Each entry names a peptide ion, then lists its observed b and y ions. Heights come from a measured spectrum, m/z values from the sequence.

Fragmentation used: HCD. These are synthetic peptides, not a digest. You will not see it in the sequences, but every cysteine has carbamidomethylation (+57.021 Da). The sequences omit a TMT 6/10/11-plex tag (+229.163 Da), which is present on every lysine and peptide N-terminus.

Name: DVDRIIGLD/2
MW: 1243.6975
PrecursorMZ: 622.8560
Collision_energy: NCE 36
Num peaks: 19
134.0448 3 y1
247.1288 19 y2
304.1503 10 y3
345.1971 45 b1
358.2004 77 b4++
414.7425 26 b5++
417.2344 5 y4
444.2656 18 b2
471.2845 26 b6++
499.7953 88 b7++
556.3373 100 b8++
559.2925 70 b3
686.4196 64 y6
715.3936 3 b4
801.4465 9 y7
828.4777 3 b5
900.5149 57 y8
941.5618 3 b6
998.5832 10 b7

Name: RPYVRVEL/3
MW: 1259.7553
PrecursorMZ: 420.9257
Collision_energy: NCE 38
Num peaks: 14
132.1019 81 y1
193.6393 100 b1++
261.1445 4 y2
323.6974 27 b3++
373.2315 42 b4++
386.2713 23 b1
438.2529 15 y7++
451.2821 12 b5++
500.8163 8 b6++
516.3140 46 y4
615.3824 50 y5
745.4558 12 b4
778.4457 27 y6
875.4985 54 y7

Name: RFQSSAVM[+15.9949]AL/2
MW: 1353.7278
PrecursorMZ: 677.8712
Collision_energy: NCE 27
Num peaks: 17
132.1019 2 y1
203.1390 8 y2
350.1744 18 y3
386.2713 3 b1
418.2348 1 b5++
449.2428 3 y4
453.7534 5 b6++
503.2876 21 b7++
533.3397 1 b2
576.8053 100 b8++
612.3239 79 b9++
661.3983 4 b3
748.4304 1 b4
835.4623 2 b5
906.4995 5 b6
1005.5679 13 b7
1152.6033 4 b8

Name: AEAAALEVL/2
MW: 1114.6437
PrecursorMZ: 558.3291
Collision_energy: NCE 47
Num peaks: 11
132.1019 10 y1
231.1703 8 y2
301.2073 13 b1
430.2499 29 b2
473.2970 8 y4
501.2870 44 b3
572.3242 100 b4
615.3712 14 y6
643.3613 96 b5
756.4453 17 b6
885.4879 3 b7

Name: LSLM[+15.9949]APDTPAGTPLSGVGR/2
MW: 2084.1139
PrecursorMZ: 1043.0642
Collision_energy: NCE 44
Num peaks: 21
175.1190 26 y1
232.1404 9 y2
331.2088 5 y3
343.2543 71 b1
388.2303 16 y4
430.2863 100 b2
475.2623 11 y5
543.3704 53 b3
588.3464 3 y6
685.3992 36 y7
690.4058 11 b4
761.4429 6 b5
786.4468 4 y8
843.4683 9 y9
914.5054 5 y10
973.5226 2 b7
1011.5582 39 y11
1112.6058 47 y12
1227.6328 3 y13
1324.6855 10 y14
1395.7227 4 y15

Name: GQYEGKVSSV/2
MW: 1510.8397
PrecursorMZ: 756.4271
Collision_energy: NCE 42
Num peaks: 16
118.0863 1 y1
205.1183 5 y2
287.1917 75 b1
415.2502 100 b2
561.3214 73 b6++
578.3136 47 b3
610.8556 22 b7++
654.3716 22 b8++
697.8876 10 b9++
707.3562 87 b4
748.4766 11 y5
764.3776 31 b5
805.4981 44 y6
934.5406 20 y7
1097.6040 12 y8
1225.6626 4 y9

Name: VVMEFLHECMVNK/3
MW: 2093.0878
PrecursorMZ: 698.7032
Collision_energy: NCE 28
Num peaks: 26
329.2386 6 b1
360.7174 1 y4++
376.2757 19 y1
428.3070 4 b2
440.7328 2 y5++
490.3187 67 y2
505.2540 3 y6++
543.3044 73 b7++
559.3475 2 b3
573.7835 51 y7++
589.3871 52 y3
607.8257 100 b8++
630.3255 7 y8++
687.8410 70 b9++
703.8597 12 y9++
720.4276 38 y4
753.3613 36 b10++
802.8954 28 b11++
835.4586 32 b5
859.9169 7 b12++
880.4582 53 y5
883.4355 6 y12++
948.5426 59 b6
1009.5008 37 y6
1085.6016 5 b7
1146.5597 6 y7

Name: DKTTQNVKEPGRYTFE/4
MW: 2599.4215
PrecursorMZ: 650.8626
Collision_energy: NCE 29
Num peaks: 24
148.0604 7 y1
295.1288 10 y2
345.1971 13 b1
351.7312 9 b2++
402.2550 9 b3++
452.7788 9 b4++
516.8081 8 b5++
534.9976 21 b8+++
573.8296 19 b6++
578.0118 100 b9+++
610.3627 2 b10+++
623.3638 11 b7++
629.3699 7 b11+++
678.3615 5 y9++
681.4036 4 b12+++
727.8957 5 y10++
752.7512 18 y15+++
769.4406 3 b14+++
784.9172 5 y11++
848.9464 5 y12++
869.4152 31 y7
899.4703 5 y13++
949.9941 4 y14++
998.4578 4 y8

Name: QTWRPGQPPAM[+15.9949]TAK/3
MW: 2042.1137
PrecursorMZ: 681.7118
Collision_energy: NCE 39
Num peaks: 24
358.2288 43 b1
376.2757 48 y1
401.2321 28 b4++
432.2466 3 y6++
447.3128 100 y2
459.2765 29 b2
478.2692 13 b6++
480.7729 35 y7++
542.2985 56 b7++
548.3605 40 y3
590.8249 26 b8++
639.3513 11 b9++
645.3558 23 b3
674.8698 17 b10++
695.3959 6 y4
766.4330 5 y5
801.4569 14 b4
843.4534 3 y13++
863.4858 6 y6
898.5096 4 b5
955.5311 9 b6
960.5386 5 y7
1083.5897 20 b7
1348.7323 3 b10

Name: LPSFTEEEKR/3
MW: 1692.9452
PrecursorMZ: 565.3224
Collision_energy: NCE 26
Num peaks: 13
175.1190 10 y1
266.6920 43 y2++
331.2133 15 y3++
343.2543 34 b1
395.7346 39 y4++
527.3391 2 b3
674.4075 9 b4
676.3564 100 y9++
760.4241 23 b9++
775.4551 5 b5
904.4977 21 b6
1033.5403 7 b7
1162.5829 11 b8

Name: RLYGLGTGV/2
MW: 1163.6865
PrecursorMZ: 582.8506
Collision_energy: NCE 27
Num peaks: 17
118.0863 10 y1
175.1077 47 y2
276.1554 21 y3
333.1768 16 y4
360.2237 7 b4++
386.2713 13 b1
416.7657 19 b5++
445.2765 14 b6++
495.8003 88 b7++
499.3554 8 b2
503.2824 9 y6
524.3110 100 b8++
662.4187 11 b3
832.5242 15 b5
889.5457 13 b6
990.5934 10 b7
1047.6149 5 b8

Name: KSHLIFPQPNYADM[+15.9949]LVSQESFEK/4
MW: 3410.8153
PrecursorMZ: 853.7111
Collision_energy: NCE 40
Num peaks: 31
337.7337 2 b2++
376.2757 44 y1
395.5901 6 b6+++
406.2632 27 b3++
427.9410 4 b7+++
462.8052 43 b4++
470.6272 5 b8+++
502.9781 2 b9+++
505.3183 25 y2
519.3472 60 b5++
540.9924 2 b10+++
587.4281 4 b1
592.8814 89 b6++
595.3469 10 b11+++
641.4078 8 b7++
652.3867 21 y3
705.4371 100 b8++
739.4188 37 y4
810.9849 21 b10++
868.4614 22 y5
892.5166 7 b11++
924.6031 16 b4
928.0352 3 b12++
985.5486 10 b13++
996.5200 7 y6
1037.6871 25 b5
1059.0663 2 b14++
1083.5520 32 y7
1182.6204 9 y8
1184.7556 27 b6
1409.8669 6 b8